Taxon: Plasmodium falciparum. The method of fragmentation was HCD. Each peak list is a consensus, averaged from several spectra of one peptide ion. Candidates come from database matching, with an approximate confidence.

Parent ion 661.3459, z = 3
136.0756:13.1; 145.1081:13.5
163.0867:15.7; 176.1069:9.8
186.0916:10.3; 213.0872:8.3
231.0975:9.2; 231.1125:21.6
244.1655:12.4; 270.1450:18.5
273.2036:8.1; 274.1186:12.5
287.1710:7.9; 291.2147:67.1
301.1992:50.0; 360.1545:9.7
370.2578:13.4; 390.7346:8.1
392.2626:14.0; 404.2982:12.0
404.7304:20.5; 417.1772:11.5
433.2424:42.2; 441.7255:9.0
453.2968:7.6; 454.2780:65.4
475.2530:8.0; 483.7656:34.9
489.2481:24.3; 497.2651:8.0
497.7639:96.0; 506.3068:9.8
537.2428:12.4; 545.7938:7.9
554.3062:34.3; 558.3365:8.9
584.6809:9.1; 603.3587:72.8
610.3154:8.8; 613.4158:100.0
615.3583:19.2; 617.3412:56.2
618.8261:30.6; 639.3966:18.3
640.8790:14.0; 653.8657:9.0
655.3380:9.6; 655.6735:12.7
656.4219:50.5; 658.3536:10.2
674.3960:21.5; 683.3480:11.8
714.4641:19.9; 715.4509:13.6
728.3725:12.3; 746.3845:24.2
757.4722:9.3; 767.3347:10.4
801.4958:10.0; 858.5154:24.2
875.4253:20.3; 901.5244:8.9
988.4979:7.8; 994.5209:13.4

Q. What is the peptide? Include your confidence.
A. {"(+144.10)-K(+144.10)YNNGELEEYYK(+144.10)": "99%"}

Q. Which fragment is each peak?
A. 136.0756 is imm. Y, 145.1081 is cleaved tag, 273.2036 is y1-H2O, 291.2147 is y1, 404.7304 is b4++, 433.2424 is b5++, 454.2780 is y2, 489.2481 is b6-NH3++, 497.7639 is b6++, 545.7938 is b7-NH3++, 554.3062 is b7++, 610.3154 is b8-NH3++, 617.3412 is y3, 618.8261 is b8++, 655.3380 is parent-H2O+++, 655.6735 is parent-NH3+++, 683.3480 is b9++, 728.3725 is y4-H2O, 746.3845 is y4, 875.4253 is y5, 994.5209 is b6

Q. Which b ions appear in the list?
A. b4, b5, b6, b7, b8 and b9.

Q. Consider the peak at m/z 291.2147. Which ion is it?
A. The identity of the m/z 291.2147 peak is y1: the last residue (K), charge 1+.

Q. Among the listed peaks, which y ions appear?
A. y1, y2, y3, y4 and y5.